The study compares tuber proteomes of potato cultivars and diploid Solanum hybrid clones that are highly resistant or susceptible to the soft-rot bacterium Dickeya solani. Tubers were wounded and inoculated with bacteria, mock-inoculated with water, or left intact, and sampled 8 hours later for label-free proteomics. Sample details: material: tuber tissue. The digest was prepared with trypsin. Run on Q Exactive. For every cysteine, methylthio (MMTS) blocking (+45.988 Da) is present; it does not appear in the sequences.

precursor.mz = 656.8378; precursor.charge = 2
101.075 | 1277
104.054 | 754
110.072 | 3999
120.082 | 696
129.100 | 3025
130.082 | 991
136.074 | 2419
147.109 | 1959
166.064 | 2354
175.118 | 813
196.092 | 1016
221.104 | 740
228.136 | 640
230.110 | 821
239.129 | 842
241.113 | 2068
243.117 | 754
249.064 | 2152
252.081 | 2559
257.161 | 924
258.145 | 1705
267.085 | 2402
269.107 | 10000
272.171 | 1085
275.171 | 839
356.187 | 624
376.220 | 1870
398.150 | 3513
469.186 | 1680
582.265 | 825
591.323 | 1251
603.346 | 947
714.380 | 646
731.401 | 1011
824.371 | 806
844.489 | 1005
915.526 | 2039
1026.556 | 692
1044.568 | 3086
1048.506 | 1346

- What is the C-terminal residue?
  Lysine, written K.

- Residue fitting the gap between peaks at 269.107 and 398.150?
  Spacing 129.043 -> glutamate (E), residue mass 129.043.

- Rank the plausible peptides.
  #1 MHEAIQNLTQK	99%

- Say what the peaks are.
  Imm-M	104.054
Imm-H	110.072
internal NL	228.136
a2	241.113
y2-H2O	257.161
y2-NH3	258.145
b2	269.107
y2	275.171
y3	376.220
b3	398.150
b4	469.186
b5	582.265
y10²⁺	591.323
y5	603.346
y6-NH3	714.380
y6	731.401
b7	824.371
y7	844.489
y8	915.526
y9-H2O	1026.556
y9	1044.568